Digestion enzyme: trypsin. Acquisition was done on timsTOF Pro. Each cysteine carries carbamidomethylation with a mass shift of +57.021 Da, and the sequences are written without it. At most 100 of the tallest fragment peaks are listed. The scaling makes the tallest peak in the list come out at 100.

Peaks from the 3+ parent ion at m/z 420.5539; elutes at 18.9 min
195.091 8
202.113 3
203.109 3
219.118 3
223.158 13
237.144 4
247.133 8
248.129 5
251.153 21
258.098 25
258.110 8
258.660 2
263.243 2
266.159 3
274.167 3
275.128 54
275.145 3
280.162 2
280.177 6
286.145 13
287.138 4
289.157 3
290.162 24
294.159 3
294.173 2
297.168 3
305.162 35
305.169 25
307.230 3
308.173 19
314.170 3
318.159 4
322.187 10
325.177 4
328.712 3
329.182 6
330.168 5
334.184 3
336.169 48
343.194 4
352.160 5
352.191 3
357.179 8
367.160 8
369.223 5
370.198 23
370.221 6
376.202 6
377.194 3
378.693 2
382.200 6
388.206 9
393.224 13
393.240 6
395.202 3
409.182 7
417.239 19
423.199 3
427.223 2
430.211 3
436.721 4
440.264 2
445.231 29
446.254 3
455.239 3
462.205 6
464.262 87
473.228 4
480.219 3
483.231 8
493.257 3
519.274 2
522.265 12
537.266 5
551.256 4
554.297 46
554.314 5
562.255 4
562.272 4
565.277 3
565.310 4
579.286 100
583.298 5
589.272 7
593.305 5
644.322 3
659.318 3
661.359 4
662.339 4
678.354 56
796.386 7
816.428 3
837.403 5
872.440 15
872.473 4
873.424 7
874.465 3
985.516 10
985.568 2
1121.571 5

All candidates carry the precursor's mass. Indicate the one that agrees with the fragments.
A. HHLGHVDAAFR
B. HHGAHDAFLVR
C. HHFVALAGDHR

Result: A, HHLGHVDAAFR. Matched fragment ions of the b and y series: 13 for A, 3 for B and 4 for C.

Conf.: 0.99
Peaks accounted for:
a2: 247.13
HL internal: 251.15
DAA internal: 258.11
b2: 275.13
y2-17: 305.16
HLG internal: 308.17
y2: 322.19
HVD internal: 352.16
VDAA internal: 357.18
b3-18: 370.20
y3-17: 376.20
b3: 388.21
y3: 393.22
GHVD internal: 409.18
a4: 417.24
HVDA internal: 423.20
b4-18: 427.22
y8(2+): 436.72
b4: 445.23
y4-18: 446.25
y4: 464.26
y9(2+): 493.26
y5-17: 562.26
y5: 579.29
y6: 678.35
b7: 796.39
y8: 872.44
y9: 985.52